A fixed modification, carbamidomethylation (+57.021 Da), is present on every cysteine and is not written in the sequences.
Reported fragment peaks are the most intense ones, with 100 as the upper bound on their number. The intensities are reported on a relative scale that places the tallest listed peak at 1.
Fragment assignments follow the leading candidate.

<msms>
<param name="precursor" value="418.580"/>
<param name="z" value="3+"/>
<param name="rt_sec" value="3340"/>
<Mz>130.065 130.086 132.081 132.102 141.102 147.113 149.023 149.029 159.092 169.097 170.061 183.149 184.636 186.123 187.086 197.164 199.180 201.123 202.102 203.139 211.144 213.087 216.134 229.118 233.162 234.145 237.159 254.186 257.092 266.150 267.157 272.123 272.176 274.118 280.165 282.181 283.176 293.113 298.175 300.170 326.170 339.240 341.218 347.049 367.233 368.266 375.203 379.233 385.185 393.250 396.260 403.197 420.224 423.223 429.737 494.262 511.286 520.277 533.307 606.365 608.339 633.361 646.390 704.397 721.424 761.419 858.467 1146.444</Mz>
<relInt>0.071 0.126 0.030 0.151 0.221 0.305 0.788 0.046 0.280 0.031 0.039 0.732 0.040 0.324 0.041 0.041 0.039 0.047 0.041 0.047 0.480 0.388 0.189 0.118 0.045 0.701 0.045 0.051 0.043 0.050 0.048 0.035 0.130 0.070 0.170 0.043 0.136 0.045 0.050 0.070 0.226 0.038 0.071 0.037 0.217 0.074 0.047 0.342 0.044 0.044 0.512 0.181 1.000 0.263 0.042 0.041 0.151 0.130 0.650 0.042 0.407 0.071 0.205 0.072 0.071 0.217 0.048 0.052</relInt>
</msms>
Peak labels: 147.11 -> y1, 234.15 -> y2, 420.22 -> y3, 533.31 -> y4, 267.16 -> y4²⁺, 646.39 -> y5, 761.42 -> y6, 858.47 -> y7, 429.74 -> y7²⁺, 186.12 -> b2, 283.18 -> b3, 396.26 -> b4, 608.34 -> b6, 721.42 -> b7, 130.09 -> y1-NH3, 216.13 -> y2-H2O, 403.20 -> y3-NH3, 202.10 -> y3-NH3²⁺, 169.10 -> b2-NH3, 266.15 -> b3-NH3, 379.23 -> b4-NH3, 704.40 -> b7-NH3, 368.27 -> a4, 183.15 -> internal PI-CO, 201.12 -> internal DI-CO, 211.14 -> internal PI, 213.09 -> internal PD, 229.12 -> internal DI, 272.18 -> internal IW-CO, 274.12 -> internal WS, 300.17 -> internal IW, 326.17 -> internal IPD, 339.24 -> internal KPI, 423.22 -> internal PIPD, 159.09 -> immonium W
Sequence: GKPIPDIIWSK
Assignment confidence: near certain
Other contenders: nothing close
Formula: C60H96N14O15
Calculated monoisotopic mass: 1252.7180 Da
Bond coverage: 9 of 10
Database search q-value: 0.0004
From protein: Titin (Ttn, A2ASS6)
Position in protein: 26522-26532
Protein's organism: Mus musculus
Neutral mass: 1252.718 Da

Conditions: Organism: Mus musculus. Experimental condition: material: soleus muscle fiber sarcoplasm, laser-microdissected; extract: tryptic digest. The sample was digested using trypsin. The measurements were made on Q Exactive.